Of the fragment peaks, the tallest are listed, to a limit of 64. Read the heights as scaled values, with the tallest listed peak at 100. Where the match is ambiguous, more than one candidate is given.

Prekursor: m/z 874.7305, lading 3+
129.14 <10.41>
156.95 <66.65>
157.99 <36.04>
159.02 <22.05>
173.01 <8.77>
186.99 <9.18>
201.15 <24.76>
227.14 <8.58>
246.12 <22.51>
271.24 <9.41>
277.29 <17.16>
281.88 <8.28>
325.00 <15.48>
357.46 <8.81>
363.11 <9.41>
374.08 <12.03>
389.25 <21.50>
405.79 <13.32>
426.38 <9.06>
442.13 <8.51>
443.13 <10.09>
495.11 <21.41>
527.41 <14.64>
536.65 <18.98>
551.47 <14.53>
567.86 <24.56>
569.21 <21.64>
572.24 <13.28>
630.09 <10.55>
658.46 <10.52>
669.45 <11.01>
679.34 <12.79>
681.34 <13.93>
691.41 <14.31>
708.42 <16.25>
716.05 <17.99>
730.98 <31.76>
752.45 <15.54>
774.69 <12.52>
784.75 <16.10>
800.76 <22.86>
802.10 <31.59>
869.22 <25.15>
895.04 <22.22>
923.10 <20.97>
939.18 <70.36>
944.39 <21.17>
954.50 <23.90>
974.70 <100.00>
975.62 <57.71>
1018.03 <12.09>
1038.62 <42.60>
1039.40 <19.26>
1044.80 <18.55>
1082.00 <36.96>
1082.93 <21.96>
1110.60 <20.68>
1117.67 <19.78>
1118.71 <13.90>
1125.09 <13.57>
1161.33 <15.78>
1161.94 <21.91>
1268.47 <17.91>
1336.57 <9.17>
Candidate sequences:
- ADDSASEASSTGQEPCPRSNAMLAVK [99%]
Formula: C104H172N32O43S2 | Share of listed intensity explained: 25% | Bond coverage: 10 of 25 | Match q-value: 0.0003
Fragment matches: [(129.14, "y1-H2O"), (186.99, "b2"), (246.12, "y2"), (389.25, "b4"), (442.13, "b5-H2O"), (708.42, "y13++ or b15-H2O++"), (774.69, "y23+++"), (800.76, "y15++"), (895.04, "y17++"), (939.18, "b19++"), (1038.62, "y20++"), (1082.00, "y21++"), (1117.67, "y22++"), (1161.33, "y23++"), (1336.57, "b14")]

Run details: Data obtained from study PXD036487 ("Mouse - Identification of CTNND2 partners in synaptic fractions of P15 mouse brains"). The material is from Mus musculus. Experimental condition: strain: Swiss; material: brain synaptic membrane fraction; time: postnatal day 15. The proteins were cleaved with trypsin. How were the spectra acquired? On Orbitrap Fusion, using HCD. MS2 resolution: low (0.5 m/z tolerance).